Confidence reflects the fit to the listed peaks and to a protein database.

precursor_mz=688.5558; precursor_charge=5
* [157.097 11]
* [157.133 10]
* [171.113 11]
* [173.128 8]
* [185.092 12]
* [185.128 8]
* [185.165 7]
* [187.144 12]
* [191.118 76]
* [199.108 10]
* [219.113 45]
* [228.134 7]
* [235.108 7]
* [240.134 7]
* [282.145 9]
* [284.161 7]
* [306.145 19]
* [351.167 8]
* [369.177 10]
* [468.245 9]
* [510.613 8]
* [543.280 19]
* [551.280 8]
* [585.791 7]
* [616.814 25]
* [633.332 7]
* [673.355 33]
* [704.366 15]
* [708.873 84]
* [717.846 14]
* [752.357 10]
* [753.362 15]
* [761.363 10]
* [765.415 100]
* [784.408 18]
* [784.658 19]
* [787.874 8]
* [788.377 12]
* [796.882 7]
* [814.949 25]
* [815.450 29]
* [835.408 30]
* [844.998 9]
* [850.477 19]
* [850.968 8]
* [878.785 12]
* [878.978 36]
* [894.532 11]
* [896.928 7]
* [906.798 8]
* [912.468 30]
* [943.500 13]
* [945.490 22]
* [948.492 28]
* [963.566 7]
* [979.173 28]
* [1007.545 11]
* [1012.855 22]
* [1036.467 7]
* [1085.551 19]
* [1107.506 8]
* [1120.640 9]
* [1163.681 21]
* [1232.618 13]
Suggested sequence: AFSPTTVTTGRGTEFEGAVIALFHLMATRNDK 99%
Modified residues: none | Molecular formula: C152H240N42O47S | Error: +0.7 ppm | Share of listed intensity explained: 72% | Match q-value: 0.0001 | Measured neutral mass: 3437.743 Da | Order not shown by the fragments: A1-F2, T9-F15, G17-A18, T28-K32
Peaks accounted for:
765.42 y(13)++
708.87 y(12)++
191.12 a(2)+
219.11 b(2)+
878.98 y(16)++
673.36 y(11)++
835.41 y(7)+
912.47 b(26)+++
815.45 y(14)++ iso1
979.17 y(27)+++
948.49 y(8)+
814.95 y(14)++
616.81 y(10)++
945.49 y(26)+++
1012.86 y(28)+++
306.15 b(3)+
543.28 y(9)++
1085.55 y(9)+
704.37 b(7)+
1232.62 y(10)+
943.50 y(17)++
878.79 y(24)+++
185.09 int. SP
157.10 int. SP-CO
171.11 int. AV
199.11 int. PT
157.13 int. IA-CO
185.13 int. IA
510.61 y(13)+++
235.11 int. FS
896.93 b(18)-H2O++
228.13 int. GAV
633.33 y(5)+

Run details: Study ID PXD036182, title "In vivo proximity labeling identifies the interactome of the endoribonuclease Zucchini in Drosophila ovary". Source organism: Drosophila melanogaster. Proteins were proteolysed with trypsin. MS instrument: Orbitrap Eclipse | fragmentation: HCD.